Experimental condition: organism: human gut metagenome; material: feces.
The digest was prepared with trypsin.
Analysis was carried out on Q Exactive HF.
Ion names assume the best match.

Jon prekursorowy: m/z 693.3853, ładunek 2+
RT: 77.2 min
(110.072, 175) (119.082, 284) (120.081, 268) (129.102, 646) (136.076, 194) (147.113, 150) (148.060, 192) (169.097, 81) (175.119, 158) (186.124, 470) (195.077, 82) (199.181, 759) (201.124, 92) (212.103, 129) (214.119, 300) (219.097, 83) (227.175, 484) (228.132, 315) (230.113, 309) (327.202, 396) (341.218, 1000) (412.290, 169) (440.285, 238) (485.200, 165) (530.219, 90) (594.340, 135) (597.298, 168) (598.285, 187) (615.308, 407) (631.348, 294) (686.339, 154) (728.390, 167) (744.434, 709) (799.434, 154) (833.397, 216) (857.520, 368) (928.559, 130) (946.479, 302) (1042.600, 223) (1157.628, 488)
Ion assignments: 148.06 (y1 +E) | 219.10 (y2 +A) | 833.40 (y8) | 946.48 (y9 +L) | 227.18 (b2 +II) | 341.22 (b3 +N) | 440.29 (b4 +V) | 199.18 (a2) | 412.29 (a4) | 327.20 (int INV)
Match: IINVLGSDNKLAE
How sure: high, 99%
Intensity explained: 34% | Observed mass: 1384.756 Da